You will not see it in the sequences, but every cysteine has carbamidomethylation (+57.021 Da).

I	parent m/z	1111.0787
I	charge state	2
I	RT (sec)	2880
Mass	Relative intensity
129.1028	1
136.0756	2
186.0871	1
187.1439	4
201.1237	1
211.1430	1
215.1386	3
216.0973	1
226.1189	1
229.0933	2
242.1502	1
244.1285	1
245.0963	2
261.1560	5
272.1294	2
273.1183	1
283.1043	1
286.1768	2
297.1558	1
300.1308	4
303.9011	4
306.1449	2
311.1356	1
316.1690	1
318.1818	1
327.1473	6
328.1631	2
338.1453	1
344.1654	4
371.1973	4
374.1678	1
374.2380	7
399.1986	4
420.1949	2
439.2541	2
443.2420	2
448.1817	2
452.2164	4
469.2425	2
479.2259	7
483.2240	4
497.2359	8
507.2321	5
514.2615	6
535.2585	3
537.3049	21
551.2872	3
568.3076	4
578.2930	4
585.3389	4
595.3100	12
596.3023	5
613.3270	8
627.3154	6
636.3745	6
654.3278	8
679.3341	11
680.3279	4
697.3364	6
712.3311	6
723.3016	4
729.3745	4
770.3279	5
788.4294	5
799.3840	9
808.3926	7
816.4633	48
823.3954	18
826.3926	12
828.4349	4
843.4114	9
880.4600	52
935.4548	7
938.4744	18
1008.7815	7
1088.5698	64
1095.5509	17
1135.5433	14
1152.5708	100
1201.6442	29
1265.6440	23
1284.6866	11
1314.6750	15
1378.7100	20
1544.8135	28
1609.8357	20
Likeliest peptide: TIANNVTELIGNTPM[Oxidation]VYLNK (98%)
Chemical formula: C97H161N25O32S
Monoisotopic mass: 2220.1460 Da
Error: -1.4 ppm
Intensity explained: 58%
Backbone bonds with an ion: 13 of 19
Precursor neutral mass: 2220.143 Da
Cleavage: one end was not made by the enzyme
Stretches of unproven order: T1-I2, T7-E8, N12-T13, P14-M15, N19-K20
Identified fragments: 1152.5708 y10, 1088.5698 y10-CH4SO, 880.4600 y7, 816.4633 y7-CH4SO, 1265.6440 y11, 537.3049 y4, 1095.5509 y9, 1135.5433 y10-NH3, 826.3926 b8-NH3, 595.3100 b6-H2O, 843.4114 b8, 613.3270 b6, 497.2359 b5-NH3, 374.2380 y3, 636.3745 y5, 514.2615 b5, 596.3023 b6-NH3, 261.1560 y2, 344.1654 internal PM[Oxidation]V, 399.1986 internal ANNV, 187.1439 a2, 585.3389 a6, 300.1308 internal ANN, 215.1386 b2, 286.1768 b3, 328.1631 internal NNV, 229.0933 internal NN, 136.0756 imm. Y, 245.0963 internal PM[Oxidation], 201.1237 internal VT, 244.1285 y2-NH3, 186.0871 internal AN, 216.0973 internal NT, 129.1028 y1-H2O, 273.1183 internal GNT

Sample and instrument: Organism: Polytomella sp. SAG 198.80. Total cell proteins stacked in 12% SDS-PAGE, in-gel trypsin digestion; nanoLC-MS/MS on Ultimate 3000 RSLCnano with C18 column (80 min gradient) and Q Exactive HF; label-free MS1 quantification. Sample conditions: strain: SAG 198.80; material: cells; medium: HAP medium with acetate (1 gC/L); time: exponential growth phase. The sample was digested using trypsin. Note that the instrument was Q Exactive HF.